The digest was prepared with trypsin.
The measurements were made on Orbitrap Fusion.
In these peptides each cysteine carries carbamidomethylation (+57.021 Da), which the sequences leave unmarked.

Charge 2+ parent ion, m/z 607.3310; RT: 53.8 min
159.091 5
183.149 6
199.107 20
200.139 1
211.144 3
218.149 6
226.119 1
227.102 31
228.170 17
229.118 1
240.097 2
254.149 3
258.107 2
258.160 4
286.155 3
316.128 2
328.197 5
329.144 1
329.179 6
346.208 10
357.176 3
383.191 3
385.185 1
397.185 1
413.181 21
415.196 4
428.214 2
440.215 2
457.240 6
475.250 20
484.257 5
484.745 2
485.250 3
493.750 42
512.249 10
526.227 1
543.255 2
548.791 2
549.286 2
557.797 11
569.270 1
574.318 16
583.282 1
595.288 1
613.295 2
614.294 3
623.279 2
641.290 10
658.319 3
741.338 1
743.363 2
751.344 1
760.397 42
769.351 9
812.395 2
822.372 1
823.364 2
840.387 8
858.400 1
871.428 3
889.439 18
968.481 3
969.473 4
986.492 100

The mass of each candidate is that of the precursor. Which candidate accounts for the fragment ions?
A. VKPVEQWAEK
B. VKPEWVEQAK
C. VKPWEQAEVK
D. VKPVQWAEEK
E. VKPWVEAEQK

Chosen: B (VKPEWVEQAK).

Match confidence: 0.99
Fragment ions: imm W at 159.091, int PE-CO at 199.107, y2-H2O at 200.139, b2-NH3 at 211.144, y2 at 218.149, int PE at 227.102, b2 at 228.170, int VE at 229.118, int EQ-H2O at 240.097, int EQ at 258.107, int WV-CO at 258.160, int WV at 286.155, int EW at 316.128, y3-H2O at 328.197, int EQA at 329.144, y3-NH3 at 329.179, y3 at 346.208, int VEQ at 357.176, int EWV-H2O at 397.185, int PEW at 413.181, int EWV at 415.196, int VEQA at 428.214, y4-H2O at 457.240, y4 at 475.250, y8-H2O++ at 484.745, y8++ at 493.750, int PEWV at 512.249, int WVEQ at 543.255, y9-H2O++ at 548.791, y9-NH3++ at 549.286, y9++ at 557.797, y5 at 574.318, int PEWVE at 641.290, y6 at 760.397, int PEWVEQ at 769.351, y7-H2O at 871.428, y7 at 889.439, y8-H2O at 968.481, y8-NH3 at 969.473, y8 at 986.492